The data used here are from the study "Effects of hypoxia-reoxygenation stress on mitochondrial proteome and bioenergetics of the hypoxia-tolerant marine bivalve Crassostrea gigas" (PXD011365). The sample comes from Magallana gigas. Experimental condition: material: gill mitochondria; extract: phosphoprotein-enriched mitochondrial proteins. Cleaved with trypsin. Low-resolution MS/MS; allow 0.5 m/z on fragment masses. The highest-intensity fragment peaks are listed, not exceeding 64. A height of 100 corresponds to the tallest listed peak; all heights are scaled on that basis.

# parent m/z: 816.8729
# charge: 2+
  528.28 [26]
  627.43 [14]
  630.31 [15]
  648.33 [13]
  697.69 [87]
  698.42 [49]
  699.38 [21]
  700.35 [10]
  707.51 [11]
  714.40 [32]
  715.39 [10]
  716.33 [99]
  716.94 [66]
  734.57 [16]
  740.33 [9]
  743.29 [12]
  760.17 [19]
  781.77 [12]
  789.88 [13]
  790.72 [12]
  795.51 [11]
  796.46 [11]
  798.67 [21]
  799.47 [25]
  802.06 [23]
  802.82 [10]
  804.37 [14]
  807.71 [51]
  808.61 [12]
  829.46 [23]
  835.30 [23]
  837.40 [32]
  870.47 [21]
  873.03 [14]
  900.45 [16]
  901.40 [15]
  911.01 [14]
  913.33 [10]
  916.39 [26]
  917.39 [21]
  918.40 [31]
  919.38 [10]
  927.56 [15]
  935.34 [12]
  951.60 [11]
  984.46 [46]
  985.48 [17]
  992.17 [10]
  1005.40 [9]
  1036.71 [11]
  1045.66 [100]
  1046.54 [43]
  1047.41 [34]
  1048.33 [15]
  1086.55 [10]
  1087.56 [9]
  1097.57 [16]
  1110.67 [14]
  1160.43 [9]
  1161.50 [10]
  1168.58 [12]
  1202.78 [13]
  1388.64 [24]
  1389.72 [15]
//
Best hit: NSPSALM[+15.9949]SMPQYYK - good
Formula: C71H109N17O23S2
Precursor mass error: -0.7 ppm
Intensity explained: 23%
Cleavages seen: 5 of 13
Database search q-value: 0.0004
Neutral mass: 1631.731 Da
Order not shown by the fragments: N1-S2, P3-M7, P10-Q11, Y12-K14
Annotation:
y5 698.42
y12(2+) 716.33
b8 804.37
p-18(2+) 807.71
y6 829.46
y7 916.39
b9-17 918.40
b9-17 M+1 919.38
b9 935.34
b11 1160.43